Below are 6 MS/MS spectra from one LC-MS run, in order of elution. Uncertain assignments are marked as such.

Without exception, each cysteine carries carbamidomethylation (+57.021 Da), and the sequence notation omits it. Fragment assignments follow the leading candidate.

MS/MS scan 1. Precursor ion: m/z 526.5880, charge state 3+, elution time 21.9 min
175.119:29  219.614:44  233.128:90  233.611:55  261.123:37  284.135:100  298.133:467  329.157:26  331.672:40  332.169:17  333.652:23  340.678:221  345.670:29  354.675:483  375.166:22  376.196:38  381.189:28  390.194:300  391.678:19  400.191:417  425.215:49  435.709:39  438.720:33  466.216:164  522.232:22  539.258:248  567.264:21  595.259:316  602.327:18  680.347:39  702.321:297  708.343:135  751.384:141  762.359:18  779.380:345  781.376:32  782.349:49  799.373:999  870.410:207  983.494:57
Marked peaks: 175.119 y1 +R, 425.215 y3 +SY, 539.258 y4 +N, 702.321 y5 +Y, 799.373 y6 +P, 400.191 y6++, 870.410 y7 +A, 435.709 y7++, 983.494 y8 +L, 329.157 b3 +GRD, 466.216 b4 +H, 233.611 b4++, 595.259 b5 +E, 298.133 b5++, 708.343 b6 +L, 354.675 b6++, 779.380 b7 +A, 390.194 b7++, 438.720 b8++ +P, 522.232 y4-NH3, 782.349 y6-NH3, 391.678 y6-NH3++, 345.670 b6-H2O++, 762.359 b7-NH3, 381.189 b7-H2O++, 567.264 a5, 680.347 a6, 751.384 a7, 233.128 internal-PY-CO, 261.123 internal-PY, 375.166 internal-PYN
Shortlist:
* GRDHELAPYNSYR: 99%
Precursor error: +2.5 ppm | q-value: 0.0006

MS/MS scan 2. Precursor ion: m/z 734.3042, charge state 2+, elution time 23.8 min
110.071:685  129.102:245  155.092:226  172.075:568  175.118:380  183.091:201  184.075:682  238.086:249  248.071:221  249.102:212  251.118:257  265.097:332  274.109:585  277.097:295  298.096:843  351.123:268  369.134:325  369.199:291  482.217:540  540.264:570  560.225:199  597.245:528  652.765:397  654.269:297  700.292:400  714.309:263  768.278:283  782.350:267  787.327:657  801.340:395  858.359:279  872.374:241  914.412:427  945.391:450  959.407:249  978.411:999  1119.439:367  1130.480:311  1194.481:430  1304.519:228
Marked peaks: 175.118 y1 +R, 768.278 y6, 978.411 y8 +PI, 1194.481 y10 +SE, 914.412 y8-CH4SO
Shortlist:
* LCSEPICDM(+15.99)NGR: 90%
Precursor error: -0.9 ppm | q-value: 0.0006

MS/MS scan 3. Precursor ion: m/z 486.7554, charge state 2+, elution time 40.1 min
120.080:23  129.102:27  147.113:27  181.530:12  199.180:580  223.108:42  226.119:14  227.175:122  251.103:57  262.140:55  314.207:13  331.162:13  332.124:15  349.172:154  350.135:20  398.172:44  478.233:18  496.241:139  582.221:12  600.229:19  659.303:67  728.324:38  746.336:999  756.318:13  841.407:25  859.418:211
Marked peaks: 147.113 y1 +K, 262.140 y2 +D, 349.172 y3 +S, 496.241 y4 +F, 659.303 y5 +Y, 746.336 y6 +S, 859.418 y7 +I, 227.175 b2 +II, 314.207 b3 +S, 129.102 y1-H2O, 331.162 y3-H2O, 478.233 y4-H2O, 728.324 y6-H2O, 841.407 y7-H2O, 199.180 a2, 223.108 internal-SY-CO, 251.103 internal-SY, 332.124 internal-FSD-H2O, 350.135 internal-FSD, 398.172 internal-SYF, 120.080 immonium F
Shortlist:
* IISYFSDK: 99%
Precursor error: -0.2 ppm | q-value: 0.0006

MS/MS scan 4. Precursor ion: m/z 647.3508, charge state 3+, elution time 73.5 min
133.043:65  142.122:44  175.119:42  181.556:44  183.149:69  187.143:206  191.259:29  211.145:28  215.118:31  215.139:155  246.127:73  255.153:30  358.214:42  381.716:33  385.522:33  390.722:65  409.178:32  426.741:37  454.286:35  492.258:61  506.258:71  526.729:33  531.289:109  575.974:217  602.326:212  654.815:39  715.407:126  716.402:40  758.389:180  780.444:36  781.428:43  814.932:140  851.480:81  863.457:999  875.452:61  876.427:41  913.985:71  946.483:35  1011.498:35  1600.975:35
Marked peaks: 175.119 y1 +R, 531.289 y4 +ENL, 602.326 y5 +A, 715.407 y6 +L, 358.214 y6++, 875.452 y7 +C, 946.483 y8 +A, 758.389 y14++, 814.932 y15++ +L, 863.457 y16++ +P, 575.974 y16+++, 913.985 y17++ +T, 215.139 b2 +IT, 187.143 a2, 183.149 internal-PL-CO, 211.145 internal-PL, 133.043 immonium C(cam)
Shortlist:
* ITPLSRPGATACLAENLR: 99%
Precursor error: -0.2 ppm | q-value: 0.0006

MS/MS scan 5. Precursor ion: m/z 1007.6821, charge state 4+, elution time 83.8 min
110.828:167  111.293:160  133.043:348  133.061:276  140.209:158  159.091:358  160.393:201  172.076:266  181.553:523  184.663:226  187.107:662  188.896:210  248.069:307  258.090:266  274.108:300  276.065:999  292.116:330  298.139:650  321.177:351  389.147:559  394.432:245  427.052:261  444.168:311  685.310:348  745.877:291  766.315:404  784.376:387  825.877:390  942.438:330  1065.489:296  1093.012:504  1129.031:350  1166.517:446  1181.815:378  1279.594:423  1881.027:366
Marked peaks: 321.177 y3 +SSK, 942.438 y8, 1166.517 y10 +SH, 1279.594 y11 +L, 276.065 b2 +DC, 389.147 b3 +L, 248.069 a2, 133.043 immonium C(cam)
Shortlist:
* DCLVDICHCNDQNEAFNCLCPILSHYAQVCSSK: 60%

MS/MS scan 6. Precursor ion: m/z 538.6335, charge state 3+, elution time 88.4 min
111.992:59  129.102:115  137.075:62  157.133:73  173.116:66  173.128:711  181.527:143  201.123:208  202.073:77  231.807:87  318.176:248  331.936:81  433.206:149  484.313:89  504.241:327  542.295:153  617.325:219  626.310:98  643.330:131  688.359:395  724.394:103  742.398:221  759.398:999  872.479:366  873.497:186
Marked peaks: 318.176 y3 +GNK, 433.206 y4 +D, 504.241 y5 +A, 617.325 y6 +L, 688.359 y7 +A, 759.398 y8 +A, 872.479 y9 +I, 201.123 b2 +SL, 643.330 b7, 742.398 b8 +V, 129.102 y1-H2O, 626.310 b7-NH3, 724.394 b8-H2O, 173.128 a2
Shortlist:
* SLSALGNVIAALADGNK: 99%
Precursor error: +0.1 ppm | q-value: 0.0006

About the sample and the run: Sample from Lepeophtheirus salmonis. Cement dissected from adult female lice, SDS-PAGE with colloidal Coomassie, 100 kDa band excised, in-gel reduction, alkylation and trypsin digestion; nanoLC C18 Orbitrap Eclipse with FAIMS, DDA. Sample details: material: cement (egg string material); time: adult female; extract: SDS-PAGE gel band at 100 kDa. Digestion of the proteins employed trypsin. Acquisition: HCD on Orbitrap Eclipse.